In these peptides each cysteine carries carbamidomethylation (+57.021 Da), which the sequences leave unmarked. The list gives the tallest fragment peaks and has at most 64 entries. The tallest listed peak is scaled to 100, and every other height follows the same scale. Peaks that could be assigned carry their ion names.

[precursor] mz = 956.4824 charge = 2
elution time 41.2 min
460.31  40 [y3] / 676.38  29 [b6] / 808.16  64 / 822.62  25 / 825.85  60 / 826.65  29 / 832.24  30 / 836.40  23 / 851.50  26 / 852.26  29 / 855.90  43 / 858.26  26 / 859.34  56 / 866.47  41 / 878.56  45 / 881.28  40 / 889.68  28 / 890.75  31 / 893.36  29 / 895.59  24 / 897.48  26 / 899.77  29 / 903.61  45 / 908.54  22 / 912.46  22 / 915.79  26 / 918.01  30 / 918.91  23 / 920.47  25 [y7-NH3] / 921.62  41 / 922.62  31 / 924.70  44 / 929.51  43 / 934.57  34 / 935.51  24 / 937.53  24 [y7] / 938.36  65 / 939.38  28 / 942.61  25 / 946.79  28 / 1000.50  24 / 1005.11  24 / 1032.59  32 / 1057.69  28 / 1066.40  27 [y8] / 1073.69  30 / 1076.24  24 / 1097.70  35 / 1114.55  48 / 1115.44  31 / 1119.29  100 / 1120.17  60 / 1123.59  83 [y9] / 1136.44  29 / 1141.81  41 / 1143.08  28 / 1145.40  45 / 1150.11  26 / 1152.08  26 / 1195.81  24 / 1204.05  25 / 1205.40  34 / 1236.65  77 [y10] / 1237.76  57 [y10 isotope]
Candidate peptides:
1. VLYSNVLGEENAYVWR | strong
Mods: none
Molecular formula: C88H130N22O26
Precursor error: -1.3 ppm
Share of listed intensity explained: 16%
Bond coverage: 5 of 15
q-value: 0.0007
Observed mass: 1910.950 Da

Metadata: The sample under study is from Equus caballus. Cleaved with trypsin. Instrument for these spectra: Orbitrap Fusion. Fragments were measured at unit resolution, so match them within 0.5 m/z.